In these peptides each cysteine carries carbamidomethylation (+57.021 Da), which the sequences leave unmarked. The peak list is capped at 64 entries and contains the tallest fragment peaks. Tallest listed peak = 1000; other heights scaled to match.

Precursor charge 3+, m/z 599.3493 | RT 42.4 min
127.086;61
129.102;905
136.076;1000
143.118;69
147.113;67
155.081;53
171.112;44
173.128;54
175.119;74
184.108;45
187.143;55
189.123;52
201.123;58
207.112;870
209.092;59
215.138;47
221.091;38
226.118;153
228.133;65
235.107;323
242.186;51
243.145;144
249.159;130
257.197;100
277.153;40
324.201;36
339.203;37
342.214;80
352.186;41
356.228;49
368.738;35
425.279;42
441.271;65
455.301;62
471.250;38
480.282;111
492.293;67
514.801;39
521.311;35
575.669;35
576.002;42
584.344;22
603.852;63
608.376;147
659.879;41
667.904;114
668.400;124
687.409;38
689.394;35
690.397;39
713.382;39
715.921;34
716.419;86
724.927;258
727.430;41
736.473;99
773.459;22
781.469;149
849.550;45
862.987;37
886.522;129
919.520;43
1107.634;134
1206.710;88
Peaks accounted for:
- immonium Y, 136.076
- y2-H2O, 171.112
- y2, 189.123
- a2, 207.112
- internal YG, 221.091
- internal IN, 228.133
- b2, 235.107
- internal LK, 242.186
- internal NK, 243.145
- internal YI-CO, 249.159
- internal KK, 257.197
- internal YI, 277.153
- internal NKV, 342.214
- y3, 352.186
- internal INK, 356.228
- y6 2+, 368.738
- y7 2+, 425.279
- y4, 480.282
- y13 3+, 521.311
- y14 3+, 575.669
- y14 3+ isotope, 576.002
- y10 2+, 603.852
- y5, 608.376
- y11 2+, 667.904
- y11 2+ isotope, 668.400
- b6, 689.394
- y12-H2O 2+, 715.921
- y12-NH3 2+, 716.419
- y12 2+, 724.927
- y6, 736.473
- y13 2+, 781.469
- y7, 849.550
- y14 2+, 862.987
- y9, 1107.634
- y10, 1206.710
Peptide call: AYINKVEELKKKYGI (99%)
Mods: none
Chemical formula: C84H138N20O23
Precursor mass error: +0.9 ppm
Order not shown by the fragments: G14-I15

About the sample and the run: Biological source: Homo sapiens. Sample details: clinical group: rheumatoid arthritis; material: CD14+ monocytes; method: LC-MS/MS Q Exactive. Fragmentation was carried out by HCD.